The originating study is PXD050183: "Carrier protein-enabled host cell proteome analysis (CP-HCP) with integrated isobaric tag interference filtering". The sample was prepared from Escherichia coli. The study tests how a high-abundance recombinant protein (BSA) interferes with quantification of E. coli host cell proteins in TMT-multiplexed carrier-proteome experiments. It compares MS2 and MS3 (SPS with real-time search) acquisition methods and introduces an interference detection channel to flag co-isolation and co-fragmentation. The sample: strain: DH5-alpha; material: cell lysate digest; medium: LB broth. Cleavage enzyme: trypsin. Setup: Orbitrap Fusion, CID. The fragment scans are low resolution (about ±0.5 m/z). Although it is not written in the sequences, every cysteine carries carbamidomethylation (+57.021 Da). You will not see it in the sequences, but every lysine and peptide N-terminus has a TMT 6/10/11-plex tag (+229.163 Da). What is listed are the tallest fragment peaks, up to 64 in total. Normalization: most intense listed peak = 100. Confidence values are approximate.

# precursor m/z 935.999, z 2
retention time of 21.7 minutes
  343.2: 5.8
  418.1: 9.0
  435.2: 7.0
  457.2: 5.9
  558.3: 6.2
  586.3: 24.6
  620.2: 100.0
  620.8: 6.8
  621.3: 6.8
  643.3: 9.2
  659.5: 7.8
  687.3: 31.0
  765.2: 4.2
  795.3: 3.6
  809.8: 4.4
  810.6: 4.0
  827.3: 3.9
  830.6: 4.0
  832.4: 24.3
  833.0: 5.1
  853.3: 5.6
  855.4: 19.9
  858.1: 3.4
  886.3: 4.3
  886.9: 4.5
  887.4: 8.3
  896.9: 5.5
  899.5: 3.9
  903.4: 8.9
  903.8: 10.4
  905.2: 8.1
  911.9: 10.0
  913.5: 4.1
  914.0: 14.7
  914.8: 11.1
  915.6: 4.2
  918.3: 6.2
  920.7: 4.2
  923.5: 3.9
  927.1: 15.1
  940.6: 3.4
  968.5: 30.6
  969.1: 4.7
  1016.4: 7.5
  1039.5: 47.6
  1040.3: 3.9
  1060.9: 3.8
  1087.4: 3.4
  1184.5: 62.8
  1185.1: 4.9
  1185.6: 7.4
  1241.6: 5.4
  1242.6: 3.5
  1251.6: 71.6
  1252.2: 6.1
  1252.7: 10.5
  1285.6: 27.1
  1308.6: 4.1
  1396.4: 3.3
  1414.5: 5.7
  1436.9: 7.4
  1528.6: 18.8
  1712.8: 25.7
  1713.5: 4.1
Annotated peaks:
y3	435.2
y5	620.2
y7	832.4
y8	903.4
y9	1016.4
y10	1087.4
y11	1184.5
y12	1285.6
y12(2+)	643.3
y13	1414.5
y14	1528.6
b1	343.2
b2	457.2
b3	586.3
b4	687.3
b6	855.4
b7	968.5
b8	1039.5
b10	1251.6
b11	1308.6
y3-17	418.1
y8-17	886.3
a3	558.3
parent-18(2+)	927.1
Suggested sequence: LNETPALAPDGQPYR - confident
Formula: C80[13C]4H132N21[15N]O26
Intensity explained: 69%
Bond coverage: 11 of 14
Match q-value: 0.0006
Measured neutral mass: 1869.983 Da
Residues the ladder does not order: P9-D10, P13-R15